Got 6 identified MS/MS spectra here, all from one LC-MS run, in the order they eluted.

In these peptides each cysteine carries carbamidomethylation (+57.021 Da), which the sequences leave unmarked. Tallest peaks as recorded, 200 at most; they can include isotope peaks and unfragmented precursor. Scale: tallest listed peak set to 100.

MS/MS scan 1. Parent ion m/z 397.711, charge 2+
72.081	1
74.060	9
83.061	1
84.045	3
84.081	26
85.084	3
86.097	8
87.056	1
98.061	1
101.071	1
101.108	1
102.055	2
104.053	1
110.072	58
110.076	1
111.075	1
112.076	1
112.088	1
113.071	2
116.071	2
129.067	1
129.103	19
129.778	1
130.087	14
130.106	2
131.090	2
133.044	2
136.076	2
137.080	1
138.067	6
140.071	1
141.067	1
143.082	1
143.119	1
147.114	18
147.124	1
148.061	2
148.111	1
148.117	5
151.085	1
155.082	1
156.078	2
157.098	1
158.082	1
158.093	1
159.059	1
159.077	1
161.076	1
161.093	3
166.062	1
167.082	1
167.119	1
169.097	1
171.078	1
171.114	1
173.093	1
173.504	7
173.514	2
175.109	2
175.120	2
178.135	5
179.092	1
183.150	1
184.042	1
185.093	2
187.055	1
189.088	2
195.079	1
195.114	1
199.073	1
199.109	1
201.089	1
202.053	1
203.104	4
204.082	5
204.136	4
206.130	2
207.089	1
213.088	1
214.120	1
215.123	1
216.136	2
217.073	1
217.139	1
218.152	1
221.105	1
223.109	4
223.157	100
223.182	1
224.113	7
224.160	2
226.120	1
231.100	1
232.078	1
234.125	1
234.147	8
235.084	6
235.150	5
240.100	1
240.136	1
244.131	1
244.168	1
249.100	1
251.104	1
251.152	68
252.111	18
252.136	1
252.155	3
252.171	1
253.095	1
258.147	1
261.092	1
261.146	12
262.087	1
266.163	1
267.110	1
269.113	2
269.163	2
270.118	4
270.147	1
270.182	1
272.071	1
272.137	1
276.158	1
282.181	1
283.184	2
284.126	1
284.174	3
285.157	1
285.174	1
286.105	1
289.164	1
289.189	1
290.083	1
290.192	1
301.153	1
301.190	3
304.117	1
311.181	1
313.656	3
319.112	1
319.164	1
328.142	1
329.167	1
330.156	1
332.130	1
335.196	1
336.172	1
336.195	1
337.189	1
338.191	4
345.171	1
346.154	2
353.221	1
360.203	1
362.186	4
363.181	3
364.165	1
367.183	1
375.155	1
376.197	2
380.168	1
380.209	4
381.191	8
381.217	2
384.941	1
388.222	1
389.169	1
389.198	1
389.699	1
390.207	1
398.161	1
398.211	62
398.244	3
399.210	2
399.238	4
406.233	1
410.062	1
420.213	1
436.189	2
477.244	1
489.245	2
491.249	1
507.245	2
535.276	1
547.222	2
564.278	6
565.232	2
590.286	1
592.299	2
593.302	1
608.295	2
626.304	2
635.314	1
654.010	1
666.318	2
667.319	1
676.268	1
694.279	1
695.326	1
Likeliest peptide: KMEATSK (0.90)
Formula: C32H59N9O12S
Annotation: 147.114 -> y1 +K | 234.147 -> y2 +S | 335.196 -> y3 +T | 406.233 -> y4 +A | 535.276 -> y5 +E | 666.318 -> y6 +M | 129.103 -> y1-H2O | 130.087 -> y1-NH3 | 216.136 -> y2-H2O | 388.222 -> y4-H2O | 272.137 -> b5-H2O++ | 101.108 -> a1 | 389.198 -> p-NH3++ | 74.060 -> imm(T) | 84.045 -> imm(E-H2O) | 84.081 -> imm(K-NH3) | 102.055 -> imm(E) | 104.053 -> imm(M) | 85.084 -> imm(K-NH3) isotope | 130.106 -> y1-H2O isotope | 131.090 -> y1-NH3 isotope | 667.319 -> y6 isotope
Probable second peptide in the scan: CASTSNR [z=2] - 175.120 -> y1 | 232.078 -> b2 | 289.164 -> y2 | 319.112 -> b3 | 376.197 -> y3 | 477.244 -> y4 | 564.278 -> y5 | 635.314 -> y6

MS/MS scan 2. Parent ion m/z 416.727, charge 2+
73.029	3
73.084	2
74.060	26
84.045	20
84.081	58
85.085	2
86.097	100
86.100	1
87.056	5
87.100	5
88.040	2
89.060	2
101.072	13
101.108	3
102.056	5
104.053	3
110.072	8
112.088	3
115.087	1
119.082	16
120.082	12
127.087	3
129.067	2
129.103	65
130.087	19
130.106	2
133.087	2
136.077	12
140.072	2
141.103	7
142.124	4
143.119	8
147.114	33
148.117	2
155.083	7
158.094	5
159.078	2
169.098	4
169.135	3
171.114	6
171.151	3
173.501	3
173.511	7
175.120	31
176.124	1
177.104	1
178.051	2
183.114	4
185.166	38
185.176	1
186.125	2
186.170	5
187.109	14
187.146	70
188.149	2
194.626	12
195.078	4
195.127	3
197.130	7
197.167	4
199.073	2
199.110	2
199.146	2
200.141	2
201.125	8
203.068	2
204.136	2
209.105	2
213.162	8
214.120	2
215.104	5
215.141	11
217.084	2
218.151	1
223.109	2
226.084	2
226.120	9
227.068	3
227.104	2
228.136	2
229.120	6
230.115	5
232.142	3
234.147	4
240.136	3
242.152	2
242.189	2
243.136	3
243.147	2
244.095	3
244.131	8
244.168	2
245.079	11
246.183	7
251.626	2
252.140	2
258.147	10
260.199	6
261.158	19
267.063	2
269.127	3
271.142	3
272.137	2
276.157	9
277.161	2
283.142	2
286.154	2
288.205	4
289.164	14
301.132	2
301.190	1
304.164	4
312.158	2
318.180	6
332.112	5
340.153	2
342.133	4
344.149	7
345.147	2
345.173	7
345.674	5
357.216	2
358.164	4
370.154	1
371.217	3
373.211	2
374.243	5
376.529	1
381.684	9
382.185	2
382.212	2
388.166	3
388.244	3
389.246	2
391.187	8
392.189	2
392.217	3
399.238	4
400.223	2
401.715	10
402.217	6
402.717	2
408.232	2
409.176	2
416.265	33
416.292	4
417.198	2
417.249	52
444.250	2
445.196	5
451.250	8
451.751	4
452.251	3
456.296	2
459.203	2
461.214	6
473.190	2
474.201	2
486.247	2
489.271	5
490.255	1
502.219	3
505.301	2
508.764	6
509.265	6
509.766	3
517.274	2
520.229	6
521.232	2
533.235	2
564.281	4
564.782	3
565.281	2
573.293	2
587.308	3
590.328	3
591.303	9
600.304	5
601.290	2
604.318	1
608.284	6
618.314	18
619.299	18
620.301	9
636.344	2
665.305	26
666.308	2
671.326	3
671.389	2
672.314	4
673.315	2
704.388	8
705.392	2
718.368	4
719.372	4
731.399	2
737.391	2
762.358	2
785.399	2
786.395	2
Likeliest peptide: TIEDINK (0.85) or TIEVENK (0.10)
More than one peptide fits the precursor and some of the fragments.
Formula: C35H61N9O14
Annotation, assuming the first: 147.114 -> y1 +K | 261.158 -> y2 +N | 374.243 -> y3 +I | 489.271 -> y4 +D | 618.314 -> y5 +E | 731.399 -> y6 +I | 215.141 -> b2 +TI | 129.103 -> y1-H2O | 130.087 -> y1-NH3 | 243.147 -> y2-H2O | 244.131 -> y2-NH3 | 357.216 -> y3-NH3 | 600.304 -> y5-H2O | 601.290 -> y5-NH3 | 197.130 -> b2-H2O | 74.060 -> a1 | 187.146 -> a2 | 340.153 -> internal-IED-H2O | 358.164 -> internal-IED | 84.045 -> imm(E-H2O) | 84.081 -> imm(K-NH3) | 86.097 -> imm(L/I) | 87.056 -> imm(N) | 88.040 -> imm(D) | 101.108 -> imm(K) | 102.056 -> imm(E) | 85.085 -> imm(K-NH3) isotope | 87.100 -> imm(L/I) isotope | 130.106 -> y1-H2O isotope | 148.117 -> y1 isotope | 188.149 -> a2 isotope
Probable second peptide in the scan: APGFGDNR [z=2] - 169.098 -> b2 | 175.120 -> y1 | 226.120 -> b3 | 289.164 -> y2 | 461.214 -> y4 | 608.284 -> y5 | 665.305 -> y6 | 762.358 -> y7

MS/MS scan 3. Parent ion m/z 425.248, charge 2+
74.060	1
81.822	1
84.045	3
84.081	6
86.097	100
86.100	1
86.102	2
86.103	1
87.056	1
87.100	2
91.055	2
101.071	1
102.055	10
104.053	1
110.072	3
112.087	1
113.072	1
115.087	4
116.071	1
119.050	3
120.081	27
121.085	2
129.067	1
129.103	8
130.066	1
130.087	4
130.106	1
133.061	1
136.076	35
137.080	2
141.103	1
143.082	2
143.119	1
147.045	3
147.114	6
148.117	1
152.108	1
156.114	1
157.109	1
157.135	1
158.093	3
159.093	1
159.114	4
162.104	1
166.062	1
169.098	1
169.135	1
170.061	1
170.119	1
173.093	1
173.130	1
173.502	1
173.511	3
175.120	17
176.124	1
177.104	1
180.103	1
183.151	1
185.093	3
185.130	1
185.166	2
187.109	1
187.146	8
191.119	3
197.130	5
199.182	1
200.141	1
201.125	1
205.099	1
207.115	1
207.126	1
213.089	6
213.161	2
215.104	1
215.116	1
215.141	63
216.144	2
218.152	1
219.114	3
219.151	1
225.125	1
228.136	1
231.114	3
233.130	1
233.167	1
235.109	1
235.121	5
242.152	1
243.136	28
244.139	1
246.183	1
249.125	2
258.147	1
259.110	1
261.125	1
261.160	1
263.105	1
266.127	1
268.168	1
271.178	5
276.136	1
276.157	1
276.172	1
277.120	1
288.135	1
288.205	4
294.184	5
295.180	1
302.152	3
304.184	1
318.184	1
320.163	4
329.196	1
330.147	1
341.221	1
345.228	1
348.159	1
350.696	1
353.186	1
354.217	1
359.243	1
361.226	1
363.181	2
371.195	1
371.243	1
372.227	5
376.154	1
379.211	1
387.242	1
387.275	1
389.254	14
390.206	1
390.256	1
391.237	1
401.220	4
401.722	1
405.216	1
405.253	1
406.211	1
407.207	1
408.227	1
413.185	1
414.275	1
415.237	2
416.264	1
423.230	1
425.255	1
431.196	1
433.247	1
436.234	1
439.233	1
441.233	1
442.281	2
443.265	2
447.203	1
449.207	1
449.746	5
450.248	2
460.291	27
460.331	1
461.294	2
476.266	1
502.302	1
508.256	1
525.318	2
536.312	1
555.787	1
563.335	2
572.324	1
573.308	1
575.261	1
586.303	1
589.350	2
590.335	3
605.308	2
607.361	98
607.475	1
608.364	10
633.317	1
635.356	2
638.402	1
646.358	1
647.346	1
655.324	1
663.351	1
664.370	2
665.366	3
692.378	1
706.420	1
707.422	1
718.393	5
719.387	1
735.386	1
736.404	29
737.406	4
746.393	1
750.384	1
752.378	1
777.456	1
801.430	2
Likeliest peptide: LEFATIR (0.99)
Formula: C39H64N10O11
Annotation: 175.120 -> y1 +R | 288.205 -> y2 +I | 389.254 -> y3 +T | 460.291 -> y4 +A | 607.361 -> y5 +F | 304.184 -> y5++ | 736.404 -> y6 +E | 243.136 -> b2 +LE | 390.206 -> b3 +F | 157.109 -> y1-H2O | 158.093 -> y1-NH3 | 271.178 -> y2-NH3 | 371.243 -> y3-H2O | 372.227 -> y3-NH3 | 442.281 -> y4-H2O | 443.265 -> y4-NH3 | 589.350 -> y5-H2O | 590.335 -> y5-NH3 | 295.180 -> y5-H2O++ | 718.393 -> y6-H2O | 225.125 -> b2-H2O | 215.141 -> a2 | 173.093 -> internal-AT | 191.119 -> internal-FA-CO | 219.114 -> internal-FA | 249.125 -> internal-EF-CO | 259.110 -> internal-EF-H2O | 277.120 -> internal-EF | 302.152 -> internal-FAT-H2O | 320.163 -> internal-FAT | 330.147 -> internal-EFA-H2O | 348.159 -> internal-EFA | 433.247 -> internal-FATI | 449.207 -> internal-EFAT | 74.060 -> imm(T) | 84.045 -> imm(E-H2O) | 86.097 -> imm(L/I) | 102.055 -> imm(E) | 112.087 -> imm(R-NH3) | 120.081 -> imm(F) | 121.085 -> imm(F) isotope | 176.124 -> y1 isotope | 216.144 -> a2 isotope | 244.139 -> b2 isotope | 390.256 -> y3 isotope | 461.294 -> y4 isotope | 608.364 -> y5 isotope | 737.406 -> y6 isotope
Probable second peptide in the scan: YPDPHQLEFK [z=3] - 147.114 -> y1 | 261.125 -> b2 | 294.184 -> y2 | 376.154 -> b3 | 423.230 -> y3 | 536.312 -> y4 | 664.370 -> y5 | 801.430 -> y6

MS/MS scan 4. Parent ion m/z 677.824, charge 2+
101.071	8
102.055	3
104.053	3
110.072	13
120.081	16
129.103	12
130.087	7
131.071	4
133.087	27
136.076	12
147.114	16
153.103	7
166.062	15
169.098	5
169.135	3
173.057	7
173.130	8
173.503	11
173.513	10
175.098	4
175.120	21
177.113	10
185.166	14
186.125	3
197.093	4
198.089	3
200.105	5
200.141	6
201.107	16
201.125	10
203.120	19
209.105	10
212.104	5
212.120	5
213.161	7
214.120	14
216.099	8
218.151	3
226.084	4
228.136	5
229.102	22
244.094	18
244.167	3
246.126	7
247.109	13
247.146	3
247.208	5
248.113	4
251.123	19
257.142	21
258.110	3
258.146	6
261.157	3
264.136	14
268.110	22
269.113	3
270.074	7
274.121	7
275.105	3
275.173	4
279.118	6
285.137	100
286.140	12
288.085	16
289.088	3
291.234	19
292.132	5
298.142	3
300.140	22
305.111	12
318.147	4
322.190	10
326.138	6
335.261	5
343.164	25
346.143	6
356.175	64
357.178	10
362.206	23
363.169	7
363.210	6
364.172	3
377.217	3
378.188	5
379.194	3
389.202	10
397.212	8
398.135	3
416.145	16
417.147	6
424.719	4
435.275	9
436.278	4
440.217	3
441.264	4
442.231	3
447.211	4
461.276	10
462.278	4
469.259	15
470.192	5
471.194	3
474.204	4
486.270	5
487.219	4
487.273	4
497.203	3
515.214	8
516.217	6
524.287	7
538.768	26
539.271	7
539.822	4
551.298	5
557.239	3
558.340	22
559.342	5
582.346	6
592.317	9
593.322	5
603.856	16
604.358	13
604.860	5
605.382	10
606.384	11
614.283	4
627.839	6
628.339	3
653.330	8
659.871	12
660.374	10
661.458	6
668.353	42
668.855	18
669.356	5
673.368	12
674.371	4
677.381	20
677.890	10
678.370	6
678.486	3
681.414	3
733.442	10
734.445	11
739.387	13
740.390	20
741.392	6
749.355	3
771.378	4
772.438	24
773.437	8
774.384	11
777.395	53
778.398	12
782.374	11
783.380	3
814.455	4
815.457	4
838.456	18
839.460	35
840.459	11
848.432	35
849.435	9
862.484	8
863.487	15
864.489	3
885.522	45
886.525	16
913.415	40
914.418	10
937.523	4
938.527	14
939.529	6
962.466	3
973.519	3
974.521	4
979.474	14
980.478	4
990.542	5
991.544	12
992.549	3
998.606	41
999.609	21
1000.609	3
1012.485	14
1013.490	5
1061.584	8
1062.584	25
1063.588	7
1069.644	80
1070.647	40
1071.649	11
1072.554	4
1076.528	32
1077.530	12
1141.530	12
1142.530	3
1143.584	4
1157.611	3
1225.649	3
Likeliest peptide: VNEVMEEFTTR (0.90)
Formula: C57H91N15O21S
Annotation: 175.120 -> y1 +R | 377.217 -> y3 +TT | 524.287 -> y4 +F | 653.330 -> y5 +E | 782.374 -> y6 +E | 913.415 -> y7 +M | 1012.485 -> y8 +V | 1141.530 -> y9 +E | 214.120 -> b2 +VN | 343.164 -> b3 +E | 442.231 -> b4 +V | 197.093 -> b2-NH3 | 326.138 -> b3-NH3 | 186.125 -> a2 | 102.055 -> imm(E) | 104.053 -> imm(M) | 120.081 -> imm(F) | 783.380 -> y6 isotope | 914.418 -> y7 isotope | 1013.490 -> y8 isotope | 1142.530 -> y9 isotope

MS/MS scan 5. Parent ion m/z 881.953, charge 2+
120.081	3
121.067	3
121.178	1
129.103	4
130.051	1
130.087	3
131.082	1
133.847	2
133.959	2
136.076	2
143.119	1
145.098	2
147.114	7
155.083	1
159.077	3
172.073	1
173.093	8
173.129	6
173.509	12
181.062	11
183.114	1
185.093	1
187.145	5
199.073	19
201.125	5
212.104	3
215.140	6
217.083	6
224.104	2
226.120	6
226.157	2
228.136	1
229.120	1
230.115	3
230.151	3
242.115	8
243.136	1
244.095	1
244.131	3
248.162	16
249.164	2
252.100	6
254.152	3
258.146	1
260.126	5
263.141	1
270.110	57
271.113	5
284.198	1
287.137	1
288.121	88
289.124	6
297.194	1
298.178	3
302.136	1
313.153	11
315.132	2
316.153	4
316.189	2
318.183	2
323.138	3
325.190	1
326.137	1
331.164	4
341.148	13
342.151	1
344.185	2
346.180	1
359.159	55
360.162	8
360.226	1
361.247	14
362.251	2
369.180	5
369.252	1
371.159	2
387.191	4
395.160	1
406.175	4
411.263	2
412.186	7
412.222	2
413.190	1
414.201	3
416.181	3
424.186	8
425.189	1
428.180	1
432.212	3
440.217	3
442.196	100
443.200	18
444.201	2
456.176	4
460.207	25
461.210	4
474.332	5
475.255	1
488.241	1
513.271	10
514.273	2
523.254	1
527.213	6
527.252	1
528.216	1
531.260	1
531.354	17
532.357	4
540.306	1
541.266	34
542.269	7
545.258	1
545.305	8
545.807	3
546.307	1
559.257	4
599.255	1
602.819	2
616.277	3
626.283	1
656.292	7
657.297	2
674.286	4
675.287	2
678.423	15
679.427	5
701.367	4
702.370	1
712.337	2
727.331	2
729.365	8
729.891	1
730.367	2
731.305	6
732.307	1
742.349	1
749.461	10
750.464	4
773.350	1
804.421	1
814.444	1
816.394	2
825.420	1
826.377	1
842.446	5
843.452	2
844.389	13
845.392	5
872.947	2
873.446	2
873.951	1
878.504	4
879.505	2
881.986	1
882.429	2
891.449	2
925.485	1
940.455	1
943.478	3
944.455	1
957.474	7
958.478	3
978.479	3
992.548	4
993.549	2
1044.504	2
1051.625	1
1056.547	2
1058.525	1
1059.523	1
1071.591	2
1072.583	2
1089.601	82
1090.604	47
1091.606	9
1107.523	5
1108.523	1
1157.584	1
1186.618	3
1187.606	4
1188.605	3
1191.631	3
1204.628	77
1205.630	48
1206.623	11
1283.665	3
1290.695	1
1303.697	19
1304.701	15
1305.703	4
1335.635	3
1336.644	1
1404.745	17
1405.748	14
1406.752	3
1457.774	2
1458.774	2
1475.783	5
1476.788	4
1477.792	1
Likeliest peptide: [+42.0106]-SSAATVDPNEAFGLITK (0.99)
Formula: C77H123N19O28
Annotation: 147.114 -> y1 +K | 248.162 -> y2 +T | 361.247 -> y3 +I | 474.332 -> y4 +L | 531.354 -> y5 +G | 678.423 -> y6 +F | 749.461 -> y7 +A | 878.504 -> y8 +E | 992.548 -> y9 +N | 1089.601 -> y10 +P | 545.305 -> y10++ | 1204.628 -> y11 +D | 602.819 -> y11++ | 1303.697 -> y12 +V | 1404.745 -> y13 +T | 1475.783 -> y14 +A | 130.051 -> b1 +[+42.0106]-S | 217.083 -> b2 +S | 288.121 -> b3 +A | 359.159 -> b4 +A | 460.207 -> b5 +T | 129.103 -> y1-H2O | 130.087 -> y1-NH3 | 230.151 -> y2-H2O | 1071.591 -> y10-H2O | 1186.618 -> y11-H2O | 1187.606 -> y11-NH3 | 1457.774 -> y14-H2O | 199.073 -> b2-H2O | 270.110 -> b3-H2O | 341.148 -> b4-H2O | 442.196 -> b5-H2O | 541.266 -> b6-H2O | 656.292 -> b7-H2O | 260.126 -> a3 | 331.164 -> a4 | 432.212 -> a5 | 872.947 -> p-H2O++ | 131.082 -> internal-SA-CO | 145.098 -> internal-AT-CO | 155.083 -> internal-AT-H2O | 159.077 -> internal-SA | 173.093 -> internal-AT | 173.129 -> internal-TV-CO | 183.114 -> internal-TV-H2O | 187.145 -> internal-IT-CO | 201.125 -> internal-TV | 212.104 -> internal-PN | 215.140 -> internal-IT | 226.120 -> internal-AAT-H2O | 230.115 -> internal-SAA | 244.095 -> internal-NE | 244.131 -> internal-AAT | 284.198 -> internal-GLI | 315.132 -> internal-NEA | 316.153 -> internal-TVD | 318.183 -> internal-FGL | 387.191 -> internal-ATVD | 412.186 -> internal-PNEA | 456.176 -> internal-DPNE | 559.257 -> internal-PNEAF | 616.277 -> internal-PNEAFG | 120.081 -> imm(F) | 249.164 -> y2 isotope | 271.113 -> b3-H2O isotope | 289.124 -> b3 isotope | 342.151 -> b4-H2O isotope | 360.162 -> b4 isotope | 362.251 -> y3 isotope | 413.190 -> internal-PNEA isotope | 443.200 -> b5-H2O isotope | 444.201 -> b5-H2O 2nd isotope | 461.210 -> b5 isotope | 532.357 -> y5 isotope | 542.269 -> b6-H2O isotope | 545.807 -> y10++ isotope | 546.307 -> y10++ 2nd isotope | 657.297 -> b7-H2O isotope | 679.427 -> y6 isotope | 750.464 -> y7 isotope | 873.446 -> p-H2O++ isotope | 873.951 -> p-H2O++ 2nd isotope | 879.505 -> y8 isotope | 993.549 -> y9 isotope | 1090.604 -> y10 isotope | 1091.606 -> y10 2nd isotope | 1188.605 -> y11-NH3 isotope | 1205.630 -> y11 isotope | 1304.701 -> y12 isotope | 1305.703 -> y12 2nd isotope | 1405.748 -> y13 isotope | 1406.752 -> y13 2nd isotope | 1458.774 -> y14-H2O isotope | 1476.788 -> y14 isotope | 1477.792 -> y14 2nd isotope

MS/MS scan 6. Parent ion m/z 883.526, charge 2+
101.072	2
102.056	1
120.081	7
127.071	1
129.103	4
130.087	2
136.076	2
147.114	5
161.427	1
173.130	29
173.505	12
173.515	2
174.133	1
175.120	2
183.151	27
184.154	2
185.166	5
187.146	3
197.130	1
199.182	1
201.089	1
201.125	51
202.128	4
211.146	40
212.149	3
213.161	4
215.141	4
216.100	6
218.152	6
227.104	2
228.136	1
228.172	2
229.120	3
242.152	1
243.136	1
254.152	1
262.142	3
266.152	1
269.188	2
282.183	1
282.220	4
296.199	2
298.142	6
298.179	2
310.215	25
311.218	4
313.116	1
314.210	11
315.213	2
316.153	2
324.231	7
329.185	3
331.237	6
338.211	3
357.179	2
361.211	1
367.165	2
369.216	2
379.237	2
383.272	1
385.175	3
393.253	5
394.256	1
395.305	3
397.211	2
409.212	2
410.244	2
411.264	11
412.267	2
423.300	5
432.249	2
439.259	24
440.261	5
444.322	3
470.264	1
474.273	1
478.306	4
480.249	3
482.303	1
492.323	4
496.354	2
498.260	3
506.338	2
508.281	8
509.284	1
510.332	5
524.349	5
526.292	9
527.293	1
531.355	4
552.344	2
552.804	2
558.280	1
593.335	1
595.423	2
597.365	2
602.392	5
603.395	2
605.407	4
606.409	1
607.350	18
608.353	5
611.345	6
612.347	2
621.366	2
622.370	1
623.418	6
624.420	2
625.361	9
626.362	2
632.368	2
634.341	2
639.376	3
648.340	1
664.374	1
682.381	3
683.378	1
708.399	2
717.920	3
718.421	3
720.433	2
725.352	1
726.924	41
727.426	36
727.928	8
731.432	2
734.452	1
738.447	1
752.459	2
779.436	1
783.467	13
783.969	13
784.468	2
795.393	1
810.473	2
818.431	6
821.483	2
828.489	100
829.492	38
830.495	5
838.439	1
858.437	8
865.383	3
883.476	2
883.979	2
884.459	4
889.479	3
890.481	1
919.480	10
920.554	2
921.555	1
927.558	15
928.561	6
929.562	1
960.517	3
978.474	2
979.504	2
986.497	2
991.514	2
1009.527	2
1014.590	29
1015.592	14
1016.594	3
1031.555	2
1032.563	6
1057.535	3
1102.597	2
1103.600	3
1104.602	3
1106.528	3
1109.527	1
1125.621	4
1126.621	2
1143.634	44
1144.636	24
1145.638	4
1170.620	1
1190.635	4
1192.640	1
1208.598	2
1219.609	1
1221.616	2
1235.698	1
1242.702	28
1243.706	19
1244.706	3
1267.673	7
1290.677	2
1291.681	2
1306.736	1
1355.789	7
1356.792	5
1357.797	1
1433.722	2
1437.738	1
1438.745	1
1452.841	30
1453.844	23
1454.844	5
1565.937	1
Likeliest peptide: TVLPLVESVPEASILAK (0.99)
Formula: C81H140N18O25
Annotation: 147.114 -> y1 +K | 218.152 -> y2 +A | 331.237 -> y3 +L | 444.322 -> y4 +I | 531.355 -> y5 +S | 602.392 -> y6 +A | 731.432 -> y7 +E | 828.489 -> y8 +P | 927.558 -> y9 +V | 1014.590 -> y10 +S | 1143.634 -> y11 +E | 1242.702 -> y12 +V | 1355.789 -> y13 +L | 1452.841 -> y14 +P | 726.924 -> y14++ | 1565.937 -> y15 +L | 783.467 -> y15++ | 201.125 -> b2 +TV | 314.210 -> b3 +L | 411.264 -> b4 +P | 524.349 -> b5 +L | 623.418 -> b6 +V | 752.459 -> b7 +E | 1235.698 -> b12 | 129.103 -> y1-H2O | 130.087 -> y1-NH3 | 810.473 -> y8-H2O | 1125.621 -> y11-H2O | 717.920 -> y14-H2O++ | 296.199 -> b3-H2O | 393.253 -> b4-H2O | 506.338 -> b5-H2O | 605.407 -> b6-H2O | 734.452 -> b7-H2O | 821.483 -> b8-H2O | 920.554 -> b9-H2O | 173.130 -> a2 | 496.354 -> a5 | 595.423 -> a6 | 183.151 -> internal-LP-CO | 185.166 -> internal-VL-CO | 197.130 -> internal-VP | 201.089 -> internal-EA | 211.146 -> internal-LP | 213.161 -> internal-VL | 227.104 -> internal-PE | 229.120 -> internal-VE | 298.142 -> internal-PEA | 310.215 -> internal-VLP | 316.153 -> internal-VES | 324.231 -> internal-LPL | 385.175 -> internal-PEAS | 397.211 -> internal-VPEA | 423.300 -> internal-VLPL | 439.259 -> internal-PLVE | 498.260 -> internal-PEASI | 526.292 -> internal-PLVES | 611.345 -> internal-PEASIL | 625.361 -> internal-PLVESV | 102.056 -> imm(E) | 174.133 -> a2 isotope | 184.154 -> internal-LP-CO isotope | 202.128 -> b2 isotope | 212.149 -> internal-LP isotope | 311.218 -> internal-VLP isotope | 315.213 -> b3 isotope | 394.256 -> b4-H2O isotope | 412.267 -> b4 isotope | 440.261 -> internal-PLVE isotope | 527.293 -> internal-PLVES isotope | 603.395 -> y6 isotope | 606.409 -> b6-H2O isotope | 612.347 -> internal-PEASIL isotope | 624.420 -> b6 isotope | 626.362 -> internal-PLVESV isotope | 718.421 -> y14-H2O++ isotope | 727.426 -> y14++ isotope | 727.928 -> y14++ 2nd isotope | 783.969 -> y15++ isotope | 784.468 -> y15++ 2nd isotope | 829.492 -> y8 isotope | 830.495 -> y8 2nd isotope | 921.555 -> b9-H2O isotope | 928.561 -> y9 isotope | 929.562 -> y9 2nd isotope | 1015.592 -> y10 isotope | 1016.594 -> y10 2nd isotope | 1126.621 -> y11-H2O isotope | 1144.636 -> y11 isotope | 1145.638 -> y11 2nd isotope | 1243.706 -> y12 isotope | 1244.706 -> y12 2nd isotope | 1356.792 -> y13 isotope | 1357.797 -> y13 2nd isotope | 1453.844 -> y14 isotope | 1454.844 -> y14 2nd isotope

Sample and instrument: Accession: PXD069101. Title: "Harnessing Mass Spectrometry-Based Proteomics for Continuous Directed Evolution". Sample: Saccharomyces cerevisiae. The digestion used trypsin. Acquired with HCD fragmentation.